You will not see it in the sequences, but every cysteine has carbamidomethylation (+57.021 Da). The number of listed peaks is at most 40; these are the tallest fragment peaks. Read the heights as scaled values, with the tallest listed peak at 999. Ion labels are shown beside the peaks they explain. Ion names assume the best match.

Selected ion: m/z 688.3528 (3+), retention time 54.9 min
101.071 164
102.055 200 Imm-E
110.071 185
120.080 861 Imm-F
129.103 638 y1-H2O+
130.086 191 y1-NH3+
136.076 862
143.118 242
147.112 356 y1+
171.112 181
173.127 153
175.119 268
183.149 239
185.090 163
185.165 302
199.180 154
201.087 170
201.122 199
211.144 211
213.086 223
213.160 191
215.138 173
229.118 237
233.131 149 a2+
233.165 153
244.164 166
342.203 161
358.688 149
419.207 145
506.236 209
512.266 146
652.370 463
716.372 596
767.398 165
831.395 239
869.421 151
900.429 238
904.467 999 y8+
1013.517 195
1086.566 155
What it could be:
- M(+15.99)LAEIGTAENIPDFIEGVK, probability 0.60
- other, probability 0.40

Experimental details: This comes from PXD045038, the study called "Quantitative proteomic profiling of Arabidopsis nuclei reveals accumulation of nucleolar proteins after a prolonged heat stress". The specimen is from Arabidopsis thaliana. Conditions of this sample: strain: Col-0; material: seedling nuclei; time: 15-day-old seedlings; medium: MS medium with 1% sucrose; extract: nuclear protein extract. The digesting enzyme was trypsin. Instrument used: Q Exactive Plus.